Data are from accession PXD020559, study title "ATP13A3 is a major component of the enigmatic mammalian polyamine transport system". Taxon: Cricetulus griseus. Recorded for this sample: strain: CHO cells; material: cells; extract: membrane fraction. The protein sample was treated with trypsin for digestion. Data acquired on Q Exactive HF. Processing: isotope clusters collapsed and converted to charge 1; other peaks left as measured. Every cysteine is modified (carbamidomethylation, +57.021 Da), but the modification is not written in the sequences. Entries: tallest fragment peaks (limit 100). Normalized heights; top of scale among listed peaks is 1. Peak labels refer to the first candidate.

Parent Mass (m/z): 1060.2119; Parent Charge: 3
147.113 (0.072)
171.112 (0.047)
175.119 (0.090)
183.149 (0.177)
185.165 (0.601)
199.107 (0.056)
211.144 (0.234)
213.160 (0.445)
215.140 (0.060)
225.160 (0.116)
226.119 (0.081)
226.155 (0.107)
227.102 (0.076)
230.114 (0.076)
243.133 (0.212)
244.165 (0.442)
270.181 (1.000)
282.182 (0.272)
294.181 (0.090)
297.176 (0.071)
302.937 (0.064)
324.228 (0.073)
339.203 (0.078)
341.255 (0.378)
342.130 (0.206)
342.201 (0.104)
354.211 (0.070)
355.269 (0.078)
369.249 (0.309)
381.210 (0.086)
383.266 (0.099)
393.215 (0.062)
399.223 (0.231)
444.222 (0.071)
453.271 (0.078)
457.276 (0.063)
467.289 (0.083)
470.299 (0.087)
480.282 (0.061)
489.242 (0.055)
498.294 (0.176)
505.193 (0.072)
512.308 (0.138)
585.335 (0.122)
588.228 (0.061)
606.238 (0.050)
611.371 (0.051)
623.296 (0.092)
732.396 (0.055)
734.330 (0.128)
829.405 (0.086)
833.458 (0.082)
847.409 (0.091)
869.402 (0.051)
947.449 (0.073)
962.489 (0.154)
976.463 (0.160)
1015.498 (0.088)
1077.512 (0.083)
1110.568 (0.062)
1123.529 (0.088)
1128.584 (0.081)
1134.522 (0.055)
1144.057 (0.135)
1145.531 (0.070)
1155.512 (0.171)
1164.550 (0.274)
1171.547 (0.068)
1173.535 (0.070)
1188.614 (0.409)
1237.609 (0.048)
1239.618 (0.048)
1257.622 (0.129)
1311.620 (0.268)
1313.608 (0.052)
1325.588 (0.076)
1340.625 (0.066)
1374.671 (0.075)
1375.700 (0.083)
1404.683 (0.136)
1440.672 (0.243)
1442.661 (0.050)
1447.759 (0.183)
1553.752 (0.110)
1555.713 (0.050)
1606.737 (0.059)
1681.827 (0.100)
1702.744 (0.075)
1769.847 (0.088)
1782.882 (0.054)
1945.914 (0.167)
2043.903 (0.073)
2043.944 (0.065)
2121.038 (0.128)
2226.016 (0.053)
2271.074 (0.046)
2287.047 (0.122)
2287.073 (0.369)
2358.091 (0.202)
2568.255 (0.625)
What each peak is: 147.113 is y1+ +K, 244.165 is y2+ +P, 457.276 is y4+ +NV, 585.335 is y6+ +GA, 732.396 is y7+ +F, 833.458 is y8+ +T, 962.489 is y9+ +E, 1077.512 is y10+ +D, 1164.550 is y11+ +S, 1311.620 is y12+ +F, 1440.672 is y13+ +E, 1553.752 is y14+ +L, 1681.827 is y15+ +K, 1782.882 is y16+ +T, 2287.073 is y20+, 1144.057 is y20++, 2358.091 is y21+ +A, 2568.255 is y23+ +PL, 213.160 is b2+ +VI, 270.181 is b3+ +G, 369.249 is b4+ +V, 611.371 is b6+ +LE, 226.155 is y2-H2O+, 2043.944 is y18-NH3+, 1340.625 is y24-NH3++, 185.165 is a2+, 341.255 is a4+, 171.112 is internal IG, 183.149 is internal PL-CO, 199.107 is internal EP-CO, 211.144 is internal PL, 215.140 is internal LE-CO, 227.102 is internal EP, 243.133 is internal LE, 282.182 is internal PLA, 342.130 is internal PED, 342.201 is internal VLE, 383.266 is internal IGVL, 393.215 is internal YTK, 399.223 is internal GVLE, 453.271 is internal LEPL, 505.193 is internal PEDY, 606.238 is internal PEDYT, 734.330 is internal PEDYTK
Ranking:
1) VIGVLEPLAPEDYTKLEFSDETFGANVPK [0.95]
Chemical formula: C146H224N32O47; Precursor mass error: +0.5 ppm; Matched intensity: 63%; Cleavages seen: 20 of 28; Organism: Cricetulus griseus; Neutral mass: 3177.614 Da